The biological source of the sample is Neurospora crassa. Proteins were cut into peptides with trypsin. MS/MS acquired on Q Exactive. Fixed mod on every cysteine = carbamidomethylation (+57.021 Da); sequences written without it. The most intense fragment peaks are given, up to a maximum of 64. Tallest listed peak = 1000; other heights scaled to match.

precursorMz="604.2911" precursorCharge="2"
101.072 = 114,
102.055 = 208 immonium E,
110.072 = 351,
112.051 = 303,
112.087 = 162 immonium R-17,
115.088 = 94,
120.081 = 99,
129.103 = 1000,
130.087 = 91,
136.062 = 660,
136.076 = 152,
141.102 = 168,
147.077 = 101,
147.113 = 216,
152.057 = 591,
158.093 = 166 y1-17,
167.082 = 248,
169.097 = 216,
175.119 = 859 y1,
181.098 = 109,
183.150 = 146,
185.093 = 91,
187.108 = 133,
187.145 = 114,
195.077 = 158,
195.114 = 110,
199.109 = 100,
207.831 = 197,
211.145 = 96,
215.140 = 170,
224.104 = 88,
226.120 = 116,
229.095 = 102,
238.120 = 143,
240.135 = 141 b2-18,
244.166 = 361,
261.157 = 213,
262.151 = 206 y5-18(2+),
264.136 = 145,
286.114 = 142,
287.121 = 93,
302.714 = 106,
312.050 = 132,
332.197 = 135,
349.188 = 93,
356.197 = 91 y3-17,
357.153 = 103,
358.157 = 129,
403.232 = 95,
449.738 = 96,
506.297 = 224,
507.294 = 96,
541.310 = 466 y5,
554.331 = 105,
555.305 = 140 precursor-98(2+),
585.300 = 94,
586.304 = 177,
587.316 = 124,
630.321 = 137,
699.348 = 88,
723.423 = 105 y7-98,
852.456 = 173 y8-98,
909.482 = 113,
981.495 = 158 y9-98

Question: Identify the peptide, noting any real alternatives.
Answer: KEES[+79.9663]LPAPTR
Estimated confidence: near certain, 99%

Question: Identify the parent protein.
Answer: Endonuclease III homolog (NTH1, Q1K6M7), residues 125 to 134.

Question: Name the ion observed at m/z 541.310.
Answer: Assignment for m/z 541.310: y5, i.e. the last 5 residues (PAPTR), charge 1+.

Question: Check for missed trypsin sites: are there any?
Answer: After K1; 1 in total.

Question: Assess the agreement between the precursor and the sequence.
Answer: A theoretical m/z of 604.2896 puts the error at +2.5 ppm.